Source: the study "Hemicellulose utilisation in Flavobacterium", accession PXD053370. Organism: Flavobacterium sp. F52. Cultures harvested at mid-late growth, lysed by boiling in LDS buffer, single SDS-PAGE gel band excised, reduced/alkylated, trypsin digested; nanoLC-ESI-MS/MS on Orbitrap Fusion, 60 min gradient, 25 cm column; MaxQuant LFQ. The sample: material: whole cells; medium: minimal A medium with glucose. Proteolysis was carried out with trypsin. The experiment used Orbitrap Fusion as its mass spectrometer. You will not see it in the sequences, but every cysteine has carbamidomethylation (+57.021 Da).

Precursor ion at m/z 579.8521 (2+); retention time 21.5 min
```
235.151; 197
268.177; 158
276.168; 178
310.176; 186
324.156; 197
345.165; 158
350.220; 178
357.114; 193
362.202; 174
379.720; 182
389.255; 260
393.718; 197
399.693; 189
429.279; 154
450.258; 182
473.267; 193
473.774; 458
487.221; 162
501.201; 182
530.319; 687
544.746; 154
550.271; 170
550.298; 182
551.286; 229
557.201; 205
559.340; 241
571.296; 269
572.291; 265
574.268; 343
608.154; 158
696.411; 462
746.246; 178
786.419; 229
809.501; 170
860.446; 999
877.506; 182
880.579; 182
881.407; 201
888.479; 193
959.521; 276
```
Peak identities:
y(5)+ 559.340
y(6)+ +H 696.411
y(7)+ +L 809.501
y(8)++ +H 473.774
y(9)++ +L 530.319
b(3)+ +VLH 350.220
b(7)+ 786.419
b(7)++ 393.718
b(8)++ +L 450.258
Leading candidate: VLHLHGELLK, 99%
Elemental formula: C54H91N15O13
Calculated monoisotopic mass: 1157.6921 Da
Precursor mass error: -2.1 ppm
Bonds covered: 7 of 9
Neutral mass: 1157.690 Da
Order taken from the database: G6-E7, L9-K10